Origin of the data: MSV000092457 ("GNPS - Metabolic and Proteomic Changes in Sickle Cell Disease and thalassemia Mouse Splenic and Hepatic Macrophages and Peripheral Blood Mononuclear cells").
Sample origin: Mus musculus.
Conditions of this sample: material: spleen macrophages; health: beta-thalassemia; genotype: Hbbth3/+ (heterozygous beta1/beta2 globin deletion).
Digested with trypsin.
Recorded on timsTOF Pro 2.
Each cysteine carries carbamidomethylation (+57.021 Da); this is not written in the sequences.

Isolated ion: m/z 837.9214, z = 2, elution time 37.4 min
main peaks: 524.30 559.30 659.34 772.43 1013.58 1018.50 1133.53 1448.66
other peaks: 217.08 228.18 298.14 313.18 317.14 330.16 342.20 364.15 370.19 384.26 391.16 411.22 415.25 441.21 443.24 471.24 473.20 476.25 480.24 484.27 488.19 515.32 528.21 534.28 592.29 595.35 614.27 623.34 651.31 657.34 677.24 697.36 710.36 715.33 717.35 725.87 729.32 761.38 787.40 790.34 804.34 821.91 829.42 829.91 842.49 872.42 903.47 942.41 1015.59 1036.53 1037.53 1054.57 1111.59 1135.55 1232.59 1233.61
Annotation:
y6	659.34
y7	772.43
y8	903.47
y9	1018.50
y10	1133.53
y11	1232.59
y13	1448.66
b3	342.20
b6	657.34
y8-H2O^2	443.24
b5-H2O	524.30
internal LDT	330.16
Best hit: LLDTVDDMLANDIAR
Probability correct: 0.99
PTMs: none
Molecular formula: C70H119N19O26S
Theoretical neutral mass: 1673.8294 Da
Precursor mass error: -0.7 ppm
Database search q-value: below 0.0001
Species: Mus musculus
Observed mass: 1673.828 Da
Order not shown by the fragments: A10-R15